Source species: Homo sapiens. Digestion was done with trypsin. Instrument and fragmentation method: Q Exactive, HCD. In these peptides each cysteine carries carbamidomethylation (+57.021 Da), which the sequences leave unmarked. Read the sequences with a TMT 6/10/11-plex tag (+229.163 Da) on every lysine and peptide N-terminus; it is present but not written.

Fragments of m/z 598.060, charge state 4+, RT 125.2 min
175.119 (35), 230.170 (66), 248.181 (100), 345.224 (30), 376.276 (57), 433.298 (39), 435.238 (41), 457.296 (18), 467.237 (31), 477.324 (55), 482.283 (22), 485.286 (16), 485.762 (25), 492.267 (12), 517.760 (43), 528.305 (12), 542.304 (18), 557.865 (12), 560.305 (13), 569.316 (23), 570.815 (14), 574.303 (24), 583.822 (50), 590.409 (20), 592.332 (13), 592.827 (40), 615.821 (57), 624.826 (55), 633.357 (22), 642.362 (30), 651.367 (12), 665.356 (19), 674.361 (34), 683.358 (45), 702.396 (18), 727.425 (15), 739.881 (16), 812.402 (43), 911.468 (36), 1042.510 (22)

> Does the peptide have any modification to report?
Yes. Mods: oxidation on M1.

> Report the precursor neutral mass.
2388.211 Da, the result of (m/z minus 1.00728) times 4.

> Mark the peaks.
175.12 [y1] | 345.22 [y3] | 482.28 [y4] | 569.32 [y5] | 683.36 [y6] | 812.40 [y7] | 911.47 [y8] | 1042.51 [y9] | 467.24 [b6^2+] | 517.76 [b7^2+] | 574.30 [b8^2+] | 624.83 [b9^2+] | 674.36 [b10^2+] | 739.88 [b11^2+] | 615.82 [b9-18^2+] | 230.17 [cleaved tag]

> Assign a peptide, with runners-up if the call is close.
M(ox)RPSTDTITVMVENSHGLR (99%)